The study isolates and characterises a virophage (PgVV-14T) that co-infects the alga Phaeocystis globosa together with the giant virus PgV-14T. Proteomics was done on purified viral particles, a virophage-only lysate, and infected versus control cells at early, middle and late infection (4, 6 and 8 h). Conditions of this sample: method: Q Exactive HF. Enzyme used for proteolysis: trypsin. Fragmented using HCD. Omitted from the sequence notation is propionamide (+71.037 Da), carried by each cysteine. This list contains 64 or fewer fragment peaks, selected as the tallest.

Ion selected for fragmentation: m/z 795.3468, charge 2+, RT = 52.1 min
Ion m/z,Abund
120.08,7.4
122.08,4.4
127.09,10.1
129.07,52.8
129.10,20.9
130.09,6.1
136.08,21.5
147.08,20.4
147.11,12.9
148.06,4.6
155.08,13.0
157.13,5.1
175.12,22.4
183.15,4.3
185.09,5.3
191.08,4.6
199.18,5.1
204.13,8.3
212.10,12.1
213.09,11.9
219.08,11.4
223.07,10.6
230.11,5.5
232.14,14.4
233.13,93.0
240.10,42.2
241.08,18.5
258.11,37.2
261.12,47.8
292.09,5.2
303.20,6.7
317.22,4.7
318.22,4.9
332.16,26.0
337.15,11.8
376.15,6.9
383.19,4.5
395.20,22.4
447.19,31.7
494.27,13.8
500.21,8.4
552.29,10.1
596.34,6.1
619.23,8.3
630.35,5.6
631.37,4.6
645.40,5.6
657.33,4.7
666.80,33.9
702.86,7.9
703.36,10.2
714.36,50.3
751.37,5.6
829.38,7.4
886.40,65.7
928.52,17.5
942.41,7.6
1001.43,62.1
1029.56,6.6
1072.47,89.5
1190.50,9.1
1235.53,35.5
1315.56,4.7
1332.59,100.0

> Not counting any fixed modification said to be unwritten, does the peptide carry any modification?
No reportable modification.

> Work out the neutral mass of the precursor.
Evaluating 2 × (m/z − 1.00728) gives 1588.679 Da.

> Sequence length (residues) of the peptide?
14 residues.

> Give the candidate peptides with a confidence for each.
EQPYADGDGYVYGR
Match confidence: secure
Runners-up: none close

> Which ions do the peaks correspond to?
175.12 is y(1) +R, 232.14 is y(2) +G, 395.20 is y(3) +Y, 494.27 is y(4) +V, 657.33 is y(5) +Y, 714.36 is y(6) +G, 829.38 is y(7) +D, 886.40 is y(8) +G, 1001.43 is y(9) +D, 1072.47 is y(10) +A, 1235.53 is y(11) +Y, 1332.59 is y(12) +P, 666.80 is y(12)^2, 258.11 is b(2) +EQ, 1315.56 is y(12)-NH3, 240.10 is b(2)-H2O, 241.08 is b(2)-NH3, 337.15 is b(3)-H2O, 500.21 is b(4)-H2O, 230.11 is a(2), 233.13 is int PY-CO, 261.12 is int PY, 332.16 is int PYA, 447.19 is int PYAD, 619.23 is int PYADGD, 136.08 is imm(Y)